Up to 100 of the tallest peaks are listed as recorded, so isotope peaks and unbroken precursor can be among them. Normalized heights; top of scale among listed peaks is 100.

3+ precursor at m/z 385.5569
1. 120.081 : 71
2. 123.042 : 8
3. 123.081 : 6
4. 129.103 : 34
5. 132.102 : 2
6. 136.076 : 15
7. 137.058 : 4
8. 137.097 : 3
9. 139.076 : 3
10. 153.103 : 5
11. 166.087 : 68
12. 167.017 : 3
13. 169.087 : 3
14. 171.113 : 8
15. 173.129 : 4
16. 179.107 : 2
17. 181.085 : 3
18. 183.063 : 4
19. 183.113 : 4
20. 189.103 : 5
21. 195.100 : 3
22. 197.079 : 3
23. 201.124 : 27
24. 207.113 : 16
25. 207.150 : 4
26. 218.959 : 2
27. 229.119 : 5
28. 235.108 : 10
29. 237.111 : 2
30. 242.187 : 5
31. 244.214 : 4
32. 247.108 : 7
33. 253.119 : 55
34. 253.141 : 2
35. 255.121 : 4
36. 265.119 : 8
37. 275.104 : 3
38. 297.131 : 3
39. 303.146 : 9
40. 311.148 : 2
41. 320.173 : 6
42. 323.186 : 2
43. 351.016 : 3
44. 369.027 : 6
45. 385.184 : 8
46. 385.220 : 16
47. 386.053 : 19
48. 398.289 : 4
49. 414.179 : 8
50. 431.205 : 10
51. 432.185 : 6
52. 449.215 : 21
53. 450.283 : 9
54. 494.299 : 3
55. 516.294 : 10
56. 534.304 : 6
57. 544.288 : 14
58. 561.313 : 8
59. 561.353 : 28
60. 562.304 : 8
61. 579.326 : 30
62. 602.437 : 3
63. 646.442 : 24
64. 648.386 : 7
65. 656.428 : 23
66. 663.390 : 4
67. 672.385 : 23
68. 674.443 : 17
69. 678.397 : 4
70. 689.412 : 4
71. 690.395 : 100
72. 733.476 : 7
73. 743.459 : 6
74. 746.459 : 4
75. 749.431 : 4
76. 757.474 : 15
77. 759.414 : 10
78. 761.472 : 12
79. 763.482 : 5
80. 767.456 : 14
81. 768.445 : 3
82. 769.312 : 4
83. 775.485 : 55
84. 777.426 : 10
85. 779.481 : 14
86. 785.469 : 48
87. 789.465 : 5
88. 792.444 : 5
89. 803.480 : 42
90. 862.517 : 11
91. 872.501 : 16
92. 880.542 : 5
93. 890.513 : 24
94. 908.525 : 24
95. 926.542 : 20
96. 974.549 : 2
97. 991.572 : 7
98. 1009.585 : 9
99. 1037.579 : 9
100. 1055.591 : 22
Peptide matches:
1. VEYRIKISF, very strong, 99%
Modified residues: none
Formula: C55H87N13O14
Theoretical neutral mass: 1153.6495 Da
Error: -0.6 ppm
Backbone bonds with an ion: 7 of 8
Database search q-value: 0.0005
Organism: Homo sapiens
Measured neutral mass: 1153.649 Da
Order not fixed by the main ion series: R4-I5
Fragment matches:
120.08: immonium F
136.08: immonium Y
166.09: y1
201.12: a2
229.12: b2
235.11: y2-H2O
253.12: y2
398.29: internal RIK
431.21: internal EYR-H2O
449.22: internal EYR
494.30: y4
561.35: internal YRIK
562.30: internal EYRI
746.46: y6-NH3
761.47: a6
763.48: y6
789.47: b6
926.54: y7
1037.58: y8-H2O
1055.59: y8

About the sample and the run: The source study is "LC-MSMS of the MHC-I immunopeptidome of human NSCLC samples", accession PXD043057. The sample comes from Homo sapiens. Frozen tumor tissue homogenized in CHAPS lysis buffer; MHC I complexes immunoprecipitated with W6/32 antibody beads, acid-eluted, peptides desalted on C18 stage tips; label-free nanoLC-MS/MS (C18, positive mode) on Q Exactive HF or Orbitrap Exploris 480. No protease was used to prepare these peptides.